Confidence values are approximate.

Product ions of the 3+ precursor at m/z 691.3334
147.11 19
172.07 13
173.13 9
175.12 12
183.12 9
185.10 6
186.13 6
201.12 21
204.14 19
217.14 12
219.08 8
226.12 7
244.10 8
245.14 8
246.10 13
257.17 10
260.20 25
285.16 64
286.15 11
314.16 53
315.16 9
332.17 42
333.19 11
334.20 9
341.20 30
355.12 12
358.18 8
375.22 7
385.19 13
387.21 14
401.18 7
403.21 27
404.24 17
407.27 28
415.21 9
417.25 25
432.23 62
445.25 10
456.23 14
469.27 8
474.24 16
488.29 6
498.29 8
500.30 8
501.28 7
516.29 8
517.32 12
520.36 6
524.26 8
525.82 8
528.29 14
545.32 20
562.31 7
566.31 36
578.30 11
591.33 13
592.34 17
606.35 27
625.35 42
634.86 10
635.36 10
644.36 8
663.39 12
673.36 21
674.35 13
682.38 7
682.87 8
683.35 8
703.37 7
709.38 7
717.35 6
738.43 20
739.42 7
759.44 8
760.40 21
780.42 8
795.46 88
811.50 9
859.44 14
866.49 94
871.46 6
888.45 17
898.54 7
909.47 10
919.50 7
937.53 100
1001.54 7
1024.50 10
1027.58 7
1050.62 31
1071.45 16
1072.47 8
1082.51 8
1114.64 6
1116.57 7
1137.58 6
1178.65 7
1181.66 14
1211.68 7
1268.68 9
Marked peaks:
y1 +R 175.12
y3 +FF 469.27
y4 +P 566.31
y5 +H 703.37
y6 +G 760.40
y7 +Q 888.45
y8 +I 1001.54
y8++ 501.28
y9 +D 1116.57
y15++ 859.44
b3 +GC[+57.0215]H 355.12
b10 1071.45
Peptide: GC[+57.0215]HPQTGFADIQGHPFFR [90%]
Precursor error: +14.5 ppm
Matched intensity: 10%
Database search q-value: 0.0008
Organism: Homo sapiens
Measured neutral mass: 2070.978 Da
Cleavage: one end was not made by the enzyme
Residues the ladder does not order: G1-H3, P4-A9

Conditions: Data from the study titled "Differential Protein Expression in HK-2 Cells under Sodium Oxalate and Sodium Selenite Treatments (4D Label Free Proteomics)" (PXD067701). Material from Homo sapiens was analysed. Conditions of this sample: strain: HK-2; material: cells. The proteins had been digested by trypsin. Fragment spectra were generated by HCD and measured on Q Exactive.